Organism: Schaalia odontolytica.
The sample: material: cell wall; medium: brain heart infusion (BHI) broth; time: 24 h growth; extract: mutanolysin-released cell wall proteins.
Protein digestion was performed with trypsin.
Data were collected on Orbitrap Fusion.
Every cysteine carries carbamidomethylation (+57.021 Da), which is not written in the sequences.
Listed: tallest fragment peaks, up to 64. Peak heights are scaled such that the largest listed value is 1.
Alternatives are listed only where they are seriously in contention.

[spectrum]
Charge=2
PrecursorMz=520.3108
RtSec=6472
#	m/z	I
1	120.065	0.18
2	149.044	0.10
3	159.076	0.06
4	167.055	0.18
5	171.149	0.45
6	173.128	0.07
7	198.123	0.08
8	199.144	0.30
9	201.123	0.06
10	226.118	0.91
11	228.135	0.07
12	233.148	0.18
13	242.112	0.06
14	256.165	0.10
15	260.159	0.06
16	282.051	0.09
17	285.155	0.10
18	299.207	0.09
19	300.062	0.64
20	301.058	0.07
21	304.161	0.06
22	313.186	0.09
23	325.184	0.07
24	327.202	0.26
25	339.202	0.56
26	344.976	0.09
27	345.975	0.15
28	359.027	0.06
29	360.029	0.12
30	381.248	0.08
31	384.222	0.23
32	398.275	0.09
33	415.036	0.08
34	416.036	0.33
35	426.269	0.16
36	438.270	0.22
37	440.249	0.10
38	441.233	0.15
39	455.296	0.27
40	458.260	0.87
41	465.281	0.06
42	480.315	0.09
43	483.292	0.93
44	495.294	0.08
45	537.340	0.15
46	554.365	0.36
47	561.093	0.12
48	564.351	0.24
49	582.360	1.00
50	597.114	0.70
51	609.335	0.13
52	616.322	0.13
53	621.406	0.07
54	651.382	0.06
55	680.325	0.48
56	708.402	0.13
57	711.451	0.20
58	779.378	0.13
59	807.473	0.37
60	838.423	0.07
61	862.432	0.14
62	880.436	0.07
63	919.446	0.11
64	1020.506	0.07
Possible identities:
1. VVAGVGVPQIT [99%]
Molecular formula: C47H82N12O14; Calculated mass: 1038.6073 Da; Precursor error: -0.3 ppm; Explained intensity: 53%; Bonds covered: 7 of 10; Specificity: one end was not made by the enzyme; Order not fixed by the main ion series: A3-G4, P8-Q9
Fragment assignments: y1+ 120.065, y2+ 233.148, y4+ 458.260, b2+ 199.144, b4+ 327.202, b5+ 426.269, b6+ 483.292, b7+ 582.360, b9+ 807.473, y4-H2O+ 440.249, y4-NH3+ 441.233, b6-H2O+ 465.281, b7-H2O+ 564.351, a2+ 171.149, a4+ 299.207, a5+ 398.275, a6+ 455.296, a7+ 554.365, int. VAG 228.135, int. VGV 256.165, int. AGVG 285.155, int. GVGV 313.186, int. VPQ 325.184, int. PQI 339.202, int. VPQI 438.270